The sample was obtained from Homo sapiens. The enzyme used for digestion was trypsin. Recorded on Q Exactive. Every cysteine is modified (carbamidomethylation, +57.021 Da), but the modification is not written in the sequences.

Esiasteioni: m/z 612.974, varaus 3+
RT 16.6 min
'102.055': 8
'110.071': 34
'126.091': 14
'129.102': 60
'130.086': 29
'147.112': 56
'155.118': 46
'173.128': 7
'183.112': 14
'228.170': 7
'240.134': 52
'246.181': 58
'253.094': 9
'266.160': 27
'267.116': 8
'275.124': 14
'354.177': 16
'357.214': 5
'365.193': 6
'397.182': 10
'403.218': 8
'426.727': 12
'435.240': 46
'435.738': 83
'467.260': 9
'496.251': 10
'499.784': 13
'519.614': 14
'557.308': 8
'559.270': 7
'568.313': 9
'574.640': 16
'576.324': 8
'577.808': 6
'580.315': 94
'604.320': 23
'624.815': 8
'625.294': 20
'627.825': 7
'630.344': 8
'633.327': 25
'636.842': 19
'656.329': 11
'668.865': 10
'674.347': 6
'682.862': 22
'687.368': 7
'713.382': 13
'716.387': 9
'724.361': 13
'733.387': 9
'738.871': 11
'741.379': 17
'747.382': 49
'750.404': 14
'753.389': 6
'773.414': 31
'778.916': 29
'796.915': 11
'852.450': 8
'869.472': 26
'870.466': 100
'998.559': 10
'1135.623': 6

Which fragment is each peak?
147.11 → y(1)
246.18 → y(2)
716.39 → y(7)
773.41 → y(8)
870.47 → y(9)
435.74 → y(9)++
998.56 → y(10)
499.78 → y(10)++
1135.62 → y(11)
568.31 → y(11)++
636.84 → y(12)++
750.40 → y(14)++
778.92 → y(15)++
519.61 → y(15)+++
557.31 → y(16)+++
129.10 → y(1)-H2O
130.09 → y(1)-NH3
228.17 → y(2)-H2O
357.21 → y(3)-H2O
852.45 → y(9)-H2O
426.73 → y(9)-H2O++
183.11 → b(2)-H3PO4
240.13 → b(3)-H3PO4
354.18 → b(4)-H3PO4
467.26 → b(5)-H3PO4
604.32 → b(6)-H3PO4
741.38 → b(7)-H3PO4
869.47 → b(8)-H3PO4
435.24 → b(8)-H3PO4++
633.33 → b(13)-H3PO4++
682.86 → b(14)-H3PO4++
747.38 → b(15)-H3PO4++
796.92 → b(16)-H3PO4++
253.09 → a(2)
580.32 → p-H3PO4+++
266.16 → int. HK
275.12 → int. HH
365.19 → int. NIH
397.18 → int. PGGGQ
403.22 → int. HHK
496.25 → int. PGGGQV
102.06 → immonium E
110.07 → immonium H

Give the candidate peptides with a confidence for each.
S(ph)LGNIHHKPGGGQVEVK (0.99)